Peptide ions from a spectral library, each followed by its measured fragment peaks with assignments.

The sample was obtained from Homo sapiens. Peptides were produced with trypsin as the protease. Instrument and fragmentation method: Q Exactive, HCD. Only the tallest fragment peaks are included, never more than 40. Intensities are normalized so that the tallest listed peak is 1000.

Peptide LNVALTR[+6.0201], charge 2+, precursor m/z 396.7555
679.425/376 y(6)
662.399/139 y(6)-NH3
565.375/582 y(5)
557.339/114
549.277/203
546.325/453
516.551/77
483.326/107
466.309/731 y(4)
419.241/157
340.726/99
308.199/83
282.185/191 y(2)
279.135/74
267.121/74
265.160/147 y(2)-NH3
228.135/566 b(2)
220.060/77
219.150/499
217.135/208
211.108/163 b(2)-NH3
209.080/128
200.139/123 a(2)
191.117/77
190.087/95
185.165/71
183.114/199
181.139/314 y(1)
175.119/119
173.130/148
171.113/152
170.061/91
153.090/74
147.112/109
143.118/191
136.076/184
129.103/142
120.081/1000
114.092/169
104.053/154
Est. probability: 95%

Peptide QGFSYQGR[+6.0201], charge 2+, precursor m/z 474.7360
820.409/212 y(7)
778.451/569
763.387/306 y(6)
679.378/556
672.367/744
662.365/187
616.317/700 y(5)
575.321/199
551.324/481
529.284/352 y(4)
495.624/136
465.732/502 precursor-H2O^2
452.471/161
379.277/242
366.219/548 y(3)
292.181/135
276.168/205
238.161/293 y(2)
211.108/146
207.113/149
187.757/140
182.531/137
181.140/310 y(1)
173.129/137
171.113/576
169.061/182 b(2)-NH3
168.077/351 b(2)-H2O
159.049/124
147.113/160
143.118/397
141.066/146
140.082/167
137.117/136
136.076/581 imm Y
130.087/149
129.103/952
120.081/1000 imm F
117.103/169
110.072/206
101.072/241 a(1)
Est. probability: 99%

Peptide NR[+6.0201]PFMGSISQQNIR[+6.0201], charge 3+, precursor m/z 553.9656
970.574/156
969.579/143
910.451/95
881.465/156
856.498/409
796.387/466 b(7)
779.370/126 b(7)-NH3
778.378/298 b(7)-H2O
768.387/169 a(7)
753.413/152
751.417/1000 y(6)
734.382/96 y(6)-NH3
709.352/175 b(6)
707.382/100
664.382/252 y(5)
632.370/89
536.326/374 y(4)
522.303/99
521.293/253 b(4)
519.291/231 y(4)-NH3
452.741/98
432.240/99
408.266/131 y(3)
380.211/109
355.245/114
277.171/90 b(2)
260.145/102 b(2)-NH3
251.150/591
242.158/222
223.156/375
216.098/97 SQ internal
181.140/155 y(1)
178.134/86
173.129/99
155.127/137
137.117/173
136.076/140
120.081/147 imm F
110.072/672
104.053/142 imm M
Est. probability: 99%

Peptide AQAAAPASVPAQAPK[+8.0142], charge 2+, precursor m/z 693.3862
1186.668/82 y(13)
1115.633/78 y(12)
1044.594/172 y(11)
973.558/1000 y(10)
876.507/60 y(9)
805.469/105 y(8)
722.383/113
718.434/60 y(7)
704.374/75
619.366/644 y(6)
536.283/50
487.283/104 y(10)^2
465.249/42 PAQAP internal
451.277/41 y(4)
413.216/136 b(5)
385.221/81 a(5)
368.193/293 PAQA internal
355.198/46 PASV internal
342.178/325 b(4)
337.188/70
325.151/228 b(4)-NH3
323.218/53 y(3)
314.183/66 a(4)
302.182/55
299.135/71
297.156/272 PAQ internal
285.156/151
271.141/584 b(3)
257.161/43
254.114/63 b(3)-NH3
252.180/80 y(2)
226.119/84
214.119/160 AAA internal
200.103/594 b(2)
183.077/147 b(2)-NH3
169.098/127 AP internal
143.082/127 AA internal
141.103/46 AP-CO internal
108.176/45
101.072/51 imm Q
Est. probability: 99%